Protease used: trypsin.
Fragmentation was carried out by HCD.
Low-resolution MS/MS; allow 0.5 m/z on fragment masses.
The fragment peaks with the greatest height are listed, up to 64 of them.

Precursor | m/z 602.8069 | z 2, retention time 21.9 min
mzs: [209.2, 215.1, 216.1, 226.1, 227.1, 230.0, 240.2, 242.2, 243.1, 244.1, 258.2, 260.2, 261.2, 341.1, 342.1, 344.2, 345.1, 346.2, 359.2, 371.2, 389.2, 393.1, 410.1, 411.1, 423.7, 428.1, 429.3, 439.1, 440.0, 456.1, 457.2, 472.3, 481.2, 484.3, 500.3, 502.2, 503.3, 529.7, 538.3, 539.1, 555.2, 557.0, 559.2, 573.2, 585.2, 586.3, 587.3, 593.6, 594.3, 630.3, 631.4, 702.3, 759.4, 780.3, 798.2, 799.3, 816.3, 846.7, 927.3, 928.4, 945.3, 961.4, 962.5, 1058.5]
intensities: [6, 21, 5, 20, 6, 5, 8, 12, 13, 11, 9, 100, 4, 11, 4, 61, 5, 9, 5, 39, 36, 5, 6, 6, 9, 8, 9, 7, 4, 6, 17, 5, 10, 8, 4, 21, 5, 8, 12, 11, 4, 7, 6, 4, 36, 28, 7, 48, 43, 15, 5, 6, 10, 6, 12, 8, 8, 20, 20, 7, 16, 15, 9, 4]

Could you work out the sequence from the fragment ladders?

The precursor ion at m/z 602.8069 carries charge 2+, so its neutral mass is 1203.599 Da.

y fragments, read from the C-terminus, starting with one water and one proton (19.018):
y2 260.2: +241.2 = perhaps K/Q + L/I (order unknown)
y3 389.2: +129.0 = E
y4 502.2: +113.0 = L/I
y5 630.3: +128.1 = K/Q
y6 759.4: +129.1 = E
y8 961.4: +202.0 = perhaps A + M, or D + S, or T + T (order unknown)
Gap between the last y ion and the whole peptide (MH+): 243.2 = perhaps D + K/Q, or E + N, or G + W, or R + S (order unknown)

Reading from the N-terminal end, the b series starts at a proton (1.007):
b2 244.1: +243.1 = perhaps D + K/Q, or E + N, or G + W, or R + S (order unknown)
b3 359.2: +115.1 = D
b? 816.3: +457.1 = an open gap
b? 945.3: +129.0 = E
Subtracting water and the last b ion from MH+: 241.3 = perhaps K/Q + L/I (order unknown)

Across the two ladders, b 359.2 to the complement of y 759.4: 87.0 = S

Putting the steps together: [243.1]DSE(K/Q)LE[241.2]. This is not a full sequence. Mass does not tell L from I, so L stands for either.

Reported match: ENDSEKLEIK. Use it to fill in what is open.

EN weighs 243.086, for the gap of 243.1.
IK weighs 241.179, for the gap of 241.2.
Its calculated mass is 1203.598 Da, and the precursor gives 1203.599.

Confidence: secure, 99%
Matched peaks:
- y2, 260.2
- y3, 389.2
- y4, 502.2
- y5, 630.3
- y6, 759.4
- y7++, 423.7
- y8, 961.4
- y8++, 481.2
- y9++, 538.3
- b2, 244.1
- b3, 359.2
- b7, 816.3
- b8, 945.3
- y2-H2O, 242.2
- y2-NH3, 243.1
- y4-H2O, 484.3
- b2-H2O, 226.1
- b3-H2O, 341.1
- b4-H2O, 428.1
- b8-H2O, 927.3
- y3-H2O or y6-H2O++, 371.2
- precursor-H2O++, 593.6
- y4 M+1, 503.3
- y5 M+1, 631.4
- y8 M+1, 962.5